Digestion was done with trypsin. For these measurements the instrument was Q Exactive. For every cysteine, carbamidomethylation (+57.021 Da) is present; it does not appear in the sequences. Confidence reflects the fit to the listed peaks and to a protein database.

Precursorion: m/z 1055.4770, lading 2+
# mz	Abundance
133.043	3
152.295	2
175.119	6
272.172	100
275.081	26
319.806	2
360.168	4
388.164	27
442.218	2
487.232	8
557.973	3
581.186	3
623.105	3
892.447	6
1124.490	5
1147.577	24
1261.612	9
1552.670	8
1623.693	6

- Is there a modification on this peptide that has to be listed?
  No.

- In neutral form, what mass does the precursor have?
  2108.939 Da; that is (m/z − 1.00728) times 2.

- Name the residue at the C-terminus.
  Arginine, symbol R.

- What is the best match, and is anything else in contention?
  CNIVACMNPSAGSFTIDPR
Confidence: 0.99
Other possibilities: -

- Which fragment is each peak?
    133.043 a_1
  175.119 y_1
  272.172 y_2
  275.081 b_2
  360.168 a_3
  388.164 b_3
  487.232 b_4
  892.447 y_8
  1147.577 y_11
  1261.612 y_12
  1552.670 y_14

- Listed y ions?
  y1, y2, y8, y11, y12 and y14.